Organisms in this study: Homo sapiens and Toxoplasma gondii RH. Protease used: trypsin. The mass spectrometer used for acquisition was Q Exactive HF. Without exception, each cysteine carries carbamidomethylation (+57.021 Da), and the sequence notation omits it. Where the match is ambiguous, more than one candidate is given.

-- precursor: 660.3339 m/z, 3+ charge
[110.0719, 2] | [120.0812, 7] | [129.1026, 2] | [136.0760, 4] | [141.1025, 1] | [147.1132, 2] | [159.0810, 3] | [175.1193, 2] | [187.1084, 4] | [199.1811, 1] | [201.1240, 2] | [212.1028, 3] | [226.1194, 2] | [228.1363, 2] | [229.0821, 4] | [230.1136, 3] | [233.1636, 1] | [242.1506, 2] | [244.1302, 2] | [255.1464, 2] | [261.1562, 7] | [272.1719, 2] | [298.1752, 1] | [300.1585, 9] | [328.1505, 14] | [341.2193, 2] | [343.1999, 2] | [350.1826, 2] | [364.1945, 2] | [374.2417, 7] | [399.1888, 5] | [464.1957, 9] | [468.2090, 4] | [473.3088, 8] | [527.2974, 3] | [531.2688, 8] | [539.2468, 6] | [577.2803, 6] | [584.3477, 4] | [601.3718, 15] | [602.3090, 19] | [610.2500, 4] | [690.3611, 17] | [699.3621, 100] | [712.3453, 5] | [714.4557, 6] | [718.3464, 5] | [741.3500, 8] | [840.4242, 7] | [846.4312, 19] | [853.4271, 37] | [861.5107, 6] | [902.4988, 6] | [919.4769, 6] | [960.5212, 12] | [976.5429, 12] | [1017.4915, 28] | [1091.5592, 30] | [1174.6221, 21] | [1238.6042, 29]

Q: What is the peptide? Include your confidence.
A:
1. [+42.0106]-ADVASAALM[+15.9949]DDFLQVLNK, near certain

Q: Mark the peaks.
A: 120.0812 [Imm-F] | 129.1026 [y1-H2O] | 147.1132 [y1] | 212.1028 [int ASA-H2O] | 229.0821 [b2] | 230.1136 [int ASA] | 244.1302 [y2-NH3] | 261.1562 [y2] | 300.1585 [a3] | 328.1505 [b3] | 341.2193 [int LQV] | 343.1999 [int SAAL] | 374.2417 [y3] | 399.1888 [b4] | 468.2090 [b5-H2O] | 473.3088 [y4] | 539.2468 [b6-H2O] | 584.3477 [y5-NH3] | 601.3718 [y5] | 714.4557 [y6] | 861.5107 [y7] | 976.5429 [y8] | 1091.5592 [y9] | 1238.6042 [y10]
Likely co-fragmented peptide: YHYLLYYLFPAMQPR (3+), giving 175.1193 [y1] | 272.1719 [y2] | 464.1957 [b3] | 531.2688 [y4] | 577.2803 [b4] | 602.3090 [y5] | 690.3611 [b5] | 699.3621 [y6] | 846.4312 [y7] | 853.4271 [b6]